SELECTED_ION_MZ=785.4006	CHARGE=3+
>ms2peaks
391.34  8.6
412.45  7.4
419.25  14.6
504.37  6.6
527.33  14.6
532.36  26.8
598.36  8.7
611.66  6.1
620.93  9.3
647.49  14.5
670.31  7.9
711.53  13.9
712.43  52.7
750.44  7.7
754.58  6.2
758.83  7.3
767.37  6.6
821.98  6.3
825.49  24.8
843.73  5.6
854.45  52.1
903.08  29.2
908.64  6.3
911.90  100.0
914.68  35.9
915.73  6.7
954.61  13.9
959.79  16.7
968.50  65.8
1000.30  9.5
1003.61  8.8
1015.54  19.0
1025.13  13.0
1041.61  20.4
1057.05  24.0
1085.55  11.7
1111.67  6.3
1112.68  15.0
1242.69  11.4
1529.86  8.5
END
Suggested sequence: GTFIIDPDGVVQASEINADGIGR(+10)
ID confidence: almost certain
Mods: a heavy SILAC label on R23; Monoisotopic mass: 2353.1789 Da; Bonds covered: 17 of 22; Protein: Alkyl hydroperoxide reductase C (ahpC, P0A0B5); Location: 123-145; Precursor neutral mass: 2353.180 Da; Residues the ladder does not order: G1-F3, P7-V10
Fragment ions:
391.34: a4
412.45: y4
419.25: b4
504.37: a5
527.33: y5
532.36: b5
598.36: y6
620.93: y12^2
647.49: b6
670.31: y13^2
712.43: y7
821.98: b16^2
825.49: y8
854.45: y17^2
903.08: y18-H2O^2
911.90: y18^2
914.68: b18^2
954.61: y9
968.50: y19^2
1000.30: b20^2
1015.54: b10
1025.13: y20^2
1041.61: y10
1057.05: b21^2
1085.55: b22^2
1112.68: y11
1242.69: b12
1529.86: b15

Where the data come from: Material from Staphylococcus aureus subsp. aureus str. Newman was analysed. Recorded for this sample: strain: Newman; material: cells; medium: chemically defined medium without methionine; treatment: methionine addition after methionine deprivation; dose: 10 mM methionine. The peptides come from proteins digested with trypsin. Expect fragment mass errors of up to 0.5 m/z.